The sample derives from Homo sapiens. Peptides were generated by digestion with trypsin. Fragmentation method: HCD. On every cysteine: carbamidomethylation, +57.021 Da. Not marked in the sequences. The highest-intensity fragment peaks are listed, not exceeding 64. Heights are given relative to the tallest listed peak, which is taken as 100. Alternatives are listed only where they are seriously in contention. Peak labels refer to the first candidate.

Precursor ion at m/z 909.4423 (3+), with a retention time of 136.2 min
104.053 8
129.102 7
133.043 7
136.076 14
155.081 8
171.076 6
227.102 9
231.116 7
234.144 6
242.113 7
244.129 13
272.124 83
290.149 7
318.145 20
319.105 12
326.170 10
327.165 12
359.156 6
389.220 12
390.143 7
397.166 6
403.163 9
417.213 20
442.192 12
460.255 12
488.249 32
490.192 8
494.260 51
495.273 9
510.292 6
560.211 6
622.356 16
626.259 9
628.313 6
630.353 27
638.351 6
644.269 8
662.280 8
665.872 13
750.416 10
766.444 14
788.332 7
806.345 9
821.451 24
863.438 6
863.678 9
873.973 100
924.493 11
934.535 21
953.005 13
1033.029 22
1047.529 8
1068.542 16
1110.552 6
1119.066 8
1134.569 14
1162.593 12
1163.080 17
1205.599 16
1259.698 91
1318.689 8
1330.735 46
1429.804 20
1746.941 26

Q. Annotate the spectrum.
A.
- 234.144: y2 +SK
- 494.260: y4 +PY
- 622.356: y5 +K
- 750.416: y6 +Q
- 821.451: y7 +A
- 934.535: y8 +L
- 1259.698: y11 +PEV
- 630.353: y11^2
- 1330.735: y12 +A
- 665.872: y12^2
- 1429.804: y13 +V
- 1746.941: y16 +PGY
- 873.973: y16^2
- 924.493: y17^2 +T
- 953.005: y18^2 +G
- 1033.029: y19^2 +C
- 1068.542: y20^2 +A
- 1119.066: y21^2 +T
- 272.124: b3 +GDV
- 403.163: b4 +M
- 490.192: b5 +S
- 662.280: b7 +TA
- 129.102: y1-H2O
- 1110.552: y21-NH3^2
- 644.269: b7-H2O
- 244.129: a3
- 155.081: internal PG
- 227.102: internal PE
- 231.116: internal VM
- 318.145: internal VMS
- 319.105: internal CGT
- 326.170: internal PEV
- 389.220: internal KPY
- 390.143: internal TACG
- 417.213: internal PGYV
- 488.249: internal PGYVA
- 510.292: internal PEVLA
- 638.351: internal PEVLAQ
- 104.053: imm M
- 133.043: imm C(cam)
- 136.076: imm Y

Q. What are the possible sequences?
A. GDVMSTACGTPGYVAPEVLAQKPYSK - almost certain, 99%

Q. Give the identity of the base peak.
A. Identity of m/z 873.973: y16^2 - the last 16 residues (PGYVAPEVLAQKPYSK), charge 2+.

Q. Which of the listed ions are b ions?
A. b3, b4, b5 and b7.

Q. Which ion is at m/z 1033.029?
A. Identity of m/z 1033.029: y19^2 - the last 19 residues (CGTPGYVAPEVLAQKPYSK), charge 2+.

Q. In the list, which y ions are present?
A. y2, y4, y5, y6, y7, y8, y11, y12, y13, y16, y17, y18, y19, y20 and y21.